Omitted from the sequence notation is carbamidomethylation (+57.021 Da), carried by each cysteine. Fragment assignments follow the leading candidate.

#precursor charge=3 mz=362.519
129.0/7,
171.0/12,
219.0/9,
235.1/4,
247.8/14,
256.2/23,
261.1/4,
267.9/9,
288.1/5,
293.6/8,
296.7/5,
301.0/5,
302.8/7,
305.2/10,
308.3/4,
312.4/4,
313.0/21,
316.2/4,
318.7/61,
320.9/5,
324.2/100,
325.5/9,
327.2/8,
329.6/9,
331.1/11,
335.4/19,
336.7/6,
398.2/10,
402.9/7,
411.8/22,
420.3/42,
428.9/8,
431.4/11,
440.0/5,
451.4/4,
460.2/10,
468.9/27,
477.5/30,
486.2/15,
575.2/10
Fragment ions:
219.0 a2
256.2 y4^2+
261.1 y2
288.1 b5^2+
318.7 b8^3+
320.9 y5^2+
324.2 y8^3+
398.2 y3
420.3 y7^2+
477.5 b8^2+
486.2 y8^2+
575.2 b5
Peptide matches:
1. DMKAELHKN	99%
Modified residues: none; Backbone bonds with an ion: 7 of 8; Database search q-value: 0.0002; Protein match: La protein homolog (sla1, P87058); Position in protein: 239-247; Order not shown by the fragments: K3-A4

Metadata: Material from Schizosaccharomyces pombe OY26 was analysed. Peptides were generated by digestion with Asp-N. Fragmentation was carried out by CID, with LTQ Orbitrap Elite as the instrument. The fragment scans are low resolution (about ±0.5 m/z).